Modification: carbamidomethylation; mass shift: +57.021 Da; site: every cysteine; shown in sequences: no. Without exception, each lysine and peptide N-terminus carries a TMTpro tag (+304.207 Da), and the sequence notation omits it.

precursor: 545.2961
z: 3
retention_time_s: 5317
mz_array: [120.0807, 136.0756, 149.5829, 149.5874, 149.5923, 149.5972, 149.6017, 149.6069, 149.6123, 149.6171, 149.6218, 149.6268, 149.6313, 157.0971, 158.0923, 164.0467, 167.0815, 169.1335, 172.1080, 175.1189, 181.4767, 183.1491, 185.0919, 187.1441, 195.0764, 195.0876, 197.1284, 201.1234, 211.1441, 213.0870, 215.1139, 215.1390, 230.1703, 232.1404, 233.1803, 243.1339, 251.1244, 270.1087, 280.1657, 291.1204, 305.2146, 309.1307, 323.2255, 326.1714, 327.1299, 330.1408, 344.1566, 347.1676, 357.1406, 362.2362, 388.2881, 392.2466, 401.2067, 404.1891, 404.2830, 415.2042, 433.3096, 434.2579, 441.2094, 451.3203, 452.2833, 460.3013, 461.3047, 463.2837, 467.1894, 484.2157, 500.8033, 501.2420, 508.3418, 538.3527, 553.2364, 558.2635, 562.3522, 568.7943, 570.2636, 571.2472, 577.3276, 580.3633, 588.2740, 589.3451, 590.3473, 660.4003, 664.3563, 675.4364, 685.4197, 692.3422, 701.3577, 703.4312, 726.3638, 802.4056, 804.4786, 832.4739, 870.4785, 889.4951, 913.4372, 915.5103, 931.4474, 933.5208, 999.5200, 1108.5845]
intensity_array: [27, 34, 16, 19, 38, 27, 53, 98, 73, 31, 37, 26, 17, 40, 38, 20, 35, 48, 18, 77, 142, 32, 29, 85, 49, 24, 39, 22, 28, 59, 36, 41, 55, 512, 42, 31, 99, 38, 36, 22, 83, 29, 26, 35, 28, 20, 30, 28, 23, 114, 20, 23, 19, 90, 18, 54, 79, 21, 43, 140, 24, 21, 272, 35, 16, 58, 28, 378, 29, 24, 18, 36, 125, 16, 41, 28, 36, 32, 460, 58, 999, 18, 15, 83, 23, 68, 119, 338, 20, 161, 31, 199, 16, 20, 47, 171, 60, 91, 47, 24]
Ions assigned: 175.1189 y1, 232.1404 y2, 347.1676 y3, 404.1891 y4, 501.2420 y5, 251.1244 y5^2+, 588.2740 y6, 701.3577 y7, 802.4056 y8, 931.4474 y9, 362.2362 b1, 461.3047 b2, 590.3473 b3, 703.4312 b4, 832.4739 b5, 933.5208 b6, 158.0923 y1-NH3, 215.1139 y2-NH3, 330.1408 y3-NH3, 484.2157 y5-NH3, 570.2636 y6-H2O, 571.2472 y6-NH3, 913.4372 y9-H2O, 685.4197 b4-H2O, 915.5103 b6-H2O, 433.3096 a2, 562.3522 a3, 675.4364 a4, 804.4786 a5, 157.0971 internal SP-CO, 167.0815 internal SP-H2O, 185.0919 internal SP, 187.1441 internal TI-CO, 197.1284 internal TI-H2O, 201.1234 internal IS, 215.1390 internal TI, 243.1339 internal EI, 270.1087 internal PGD, 327.1299 internal PGDG, 357.1406 internal SPGD, 305.2146 cleaved tag
ID: GVEIETISPGDGR
P(correct): 99%
PTMs: only the fixed ones
Matched intensity: 71%
Residues the ladder does not order: none

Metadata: Species in the dataset: Homo sapiens and Mus musculus. Sample details: run type: fraction series; material: hippocampus; tmt channels: wild type and Crbn knockout mice (4 each); fraction: 14. Proteolytic enzyme: trypsin. Instrument used: Orbitrap Eclipse. Fragmentation used: HCD.